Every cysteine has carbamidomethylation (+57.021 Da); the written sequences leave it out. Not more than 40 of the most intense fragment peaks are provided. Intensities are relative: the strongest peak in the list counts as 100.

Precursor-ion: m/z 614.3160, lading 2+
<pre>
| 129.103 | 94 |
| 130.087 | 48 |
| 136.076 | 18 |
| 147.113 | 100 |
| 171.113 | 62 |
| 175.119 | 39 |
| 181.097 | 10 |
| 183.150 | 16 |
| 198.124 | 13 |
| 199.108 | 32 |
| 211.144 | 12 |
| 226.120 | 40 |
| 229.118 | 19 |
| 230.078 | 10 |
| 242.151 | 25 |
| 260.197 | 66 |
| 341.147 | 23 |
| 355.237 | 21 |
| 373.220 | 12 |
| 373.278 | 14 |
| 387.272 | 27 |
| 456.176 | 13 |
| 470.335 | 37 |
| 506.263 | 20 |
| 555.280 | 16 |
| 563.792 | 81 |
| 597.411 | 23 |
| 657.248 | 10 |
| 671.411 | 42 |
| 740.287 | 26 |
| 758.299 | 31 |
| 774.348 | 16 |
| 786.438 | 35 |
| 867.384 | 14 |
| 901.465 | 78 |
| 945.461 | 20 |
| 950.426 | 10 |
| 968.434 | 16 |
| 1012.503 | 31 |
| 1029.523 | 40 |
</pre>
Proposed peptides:
  TPQDDGGSPIIK (confidence 99%)
Chemical formula: C52H86N14O20
Calculated monoisotopic mass: 1226.6143 Da
Matched intensity: 81%
Backbone bonds with an ion: 9 of 11
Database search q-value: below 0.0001
Species: Bombyx mori
Measured neutral mass: 1226.617 Da
Stretches of unproven order: G6-S8
Interpreted peaks: 129.103 (y1-H2O) | 130.087 (y1-NH3) | 147.113 (y1) | 171.113 (a2) | 181.097 (b2-H2O) | 183.150 (int(PI-CO)) | 198.124 (int(PQ-CO)) | 199.108 (b2) | 211.144 (int(PI)) | 226.120 (int(PQ)) | 230.078 (int(DGG)) | 260.197 (y2) | 341.147 (int(PQD)) | 373.278 (y3) | 456.176 (int(PQDD)) | 470.335 (y4) | 506.263 (y10-H2O 2+) | 555.280 (y11-NH3 2+) | 563.792 (y11 2+) | 671.411 (y7) | 740.287 (b8-H2O) | 758.299 (b8) | 786.438 (y8) | 901.465 (y9) | 950.426 (b10-H2O) | 968.434 (b10) | 1012.503 (y10-NH3) | 1029.523 (y10)

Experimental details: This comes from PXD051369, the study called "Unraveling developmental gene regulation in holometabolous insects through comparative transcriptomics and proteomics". The material is from Bombyx mori. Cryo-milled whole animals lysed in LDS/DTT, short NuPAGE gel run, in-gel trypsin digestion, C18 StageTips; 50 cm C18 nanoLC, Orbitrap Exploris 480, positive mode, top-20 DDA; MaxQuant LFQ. Conditions of this sample: material: whole animal; time: pupa, day 3 post-pupation; stage: pupa. Proteins were subjected to digestion with trypsin. The measurements used Orbitrap Exploris 480 as the mass spectrometer and HCD for fragmentation.